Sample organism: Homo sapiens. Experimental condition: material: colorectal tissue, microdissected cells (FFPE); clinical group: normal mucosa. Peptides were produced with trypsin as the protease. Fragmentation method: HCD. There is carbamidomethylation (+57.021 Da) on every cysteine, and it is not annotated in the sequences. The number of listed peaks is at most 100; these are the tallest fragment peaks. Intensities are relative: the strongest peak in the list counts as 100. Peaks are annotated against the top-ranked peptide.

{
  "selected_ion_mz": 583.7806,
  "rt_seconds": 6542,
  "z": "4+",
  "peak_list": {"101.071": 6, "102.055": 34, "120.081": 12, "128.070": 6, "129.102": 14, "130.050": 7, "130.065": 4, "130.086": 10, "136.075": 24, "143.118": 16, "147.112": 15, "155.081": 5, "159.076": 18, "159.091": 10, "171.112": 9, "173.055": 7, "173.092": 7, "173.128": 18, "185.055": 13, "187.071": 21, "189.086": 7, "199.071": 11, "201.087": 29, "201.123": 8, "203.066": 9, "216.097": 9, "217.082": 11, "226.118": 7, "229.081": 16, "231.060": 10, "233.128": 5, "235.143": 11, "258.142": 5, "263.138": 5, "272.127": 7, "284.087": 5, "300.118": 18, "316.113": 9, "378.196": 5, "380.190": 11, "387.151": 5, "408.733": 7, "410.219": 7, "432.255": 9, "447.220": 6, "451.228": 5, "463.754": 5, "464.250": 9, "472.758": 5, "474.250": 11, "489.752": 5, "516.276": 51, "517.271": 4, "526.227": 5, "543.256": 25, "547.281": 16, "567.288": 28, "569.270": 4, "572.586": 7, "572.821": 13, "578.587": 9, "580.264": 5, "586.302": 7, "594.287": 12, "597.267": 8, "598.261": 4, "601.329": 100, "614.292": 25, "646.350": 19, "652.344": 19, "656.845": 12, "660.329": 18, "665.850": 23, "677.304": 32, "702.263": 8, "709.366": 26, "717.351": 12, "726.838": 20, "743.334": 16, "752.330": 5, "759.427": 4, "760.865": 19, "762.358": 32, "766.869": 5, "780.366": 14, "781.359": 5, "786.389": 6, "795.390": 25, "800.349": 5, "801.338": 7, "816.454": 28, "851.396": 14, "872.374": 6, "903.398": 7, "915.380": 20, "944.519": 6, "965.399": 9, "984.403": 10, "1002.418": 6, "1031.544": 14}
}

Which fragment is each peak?
147.112: y(1) +K | 432.255: y(3) +RE | 547.281: y(4) +D | 646.350: y(5) +V | 759.427: y(6) +L | 816.454: y(7) +G | 408.733: y(7)++ | 944.519: y(8) +Q | 472.758: y(8)++ | 1031.544: y(9) +S | 516.276: y(9)++ | 572.821: y(10)++ +L | 601.329: y(11)++ +G | 665.850: y(12)++ +E | 709.366: y(13)++ +S | 795.390: y(15)++ +GD | 543.256: b(5) | 614.292: b(6) +A | 743.334: b(7) +E | 800.349: b(8) +G | 915.380: b(9) +D | 1002.418: b(10) +S | 129.102: y(1)-H2O | 130.086: y(1)-NH3 | 258.142: y(2)-H2O | 463.754: y(8)-H2O++ | 464.250: y(8)-NH3++ | 656.845: y(12)-H2O++ | 786.389: y(15)-H2O++ | 851.396: y(16)-NH3++ | 526.227: b(5)-NH3 | 597.267: b(6)-NH3 | 984.403: b(10)-H2O | 233.128: a(2) | 143.118: internal-GL-CO | 155.081: internal-PG | 159.076: internal-EG-CO | 171.112: internal-GL | 173.055: internal-GD | 173.092: internal-AE-CO | 173.128: internal-LS-CO | 185.055: internal-DS-H2O | 187.071: internal-EG | 189.086: internal-SE-CO | 199.071: internal-SE-H2O | 201.087: internal-AE | 201.123: internal-LS | 203.066: internal-DS | 216.097: internal-SQ | 217.082: internal-SE | 226.118: internal-PQ | 380.190: internal-PGPQ | 451.228: internal-PGPQA | 101.071: immonium Q | 102.055: immonium E | 136.075: immonium Y

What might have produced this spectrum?
YPGPQAEGDSEGLSQGLVDREK (confidence 98%)

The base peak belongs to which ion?
m/z 601.329 is y(11)++: the last 11 residues (GLSQGLVDREK), charge 2+.

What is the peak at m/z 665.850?
m/z 665.850 is labelled y(12)++, which refers to the last 12 residues (EGLSQGLVDREK), charge 2+.